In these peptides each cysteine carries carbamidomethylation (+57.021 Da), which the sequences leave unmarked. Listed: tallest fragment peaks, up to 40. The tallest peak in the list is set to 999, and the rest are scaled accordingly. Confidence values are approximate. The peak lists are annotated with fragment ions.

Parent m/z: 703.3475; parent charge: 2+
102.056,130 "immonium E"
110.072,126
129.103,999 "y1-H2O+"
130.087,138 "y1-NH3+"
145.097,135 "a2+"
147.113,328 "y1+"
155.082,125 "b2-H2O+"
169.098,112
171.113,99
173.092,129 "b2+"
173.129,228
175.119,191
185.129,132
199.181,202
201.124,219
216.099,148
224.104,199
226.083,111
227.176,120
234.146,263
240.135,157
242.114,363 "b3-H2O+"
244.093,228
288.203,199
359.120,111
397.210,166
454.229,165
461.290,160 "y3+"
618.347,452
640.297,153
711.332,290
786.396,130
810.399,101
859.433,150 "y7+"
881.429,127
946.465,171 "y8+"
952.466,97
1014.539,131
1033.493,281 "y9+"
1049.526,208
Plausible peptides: {"ATSLSSGPEDWKK": "99%"}
Calculated mass: 1404.6885 Da; Mass error: -5.7 ppm; Intensity explained: 39%; Backbone bonds with an ion: 6 of 12; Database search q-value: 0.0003; Protein: ATP-dependent RNA helicase dhh1 (drh-10, Q7S5D9); Protein's organism: Neurospora crassa; Neutral mass: 1404.680 Da; Residues whose order the peaks leave open: A1-T2, S3-L4, G7-D10, W11-K12

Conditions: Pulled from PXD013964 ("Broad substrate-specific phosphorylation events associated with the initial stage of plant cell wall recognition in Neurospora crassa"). Material from Neurospora crassa was analysed. Protein digestion was performed with trypsin. The mass spectrometer was Q Exactive.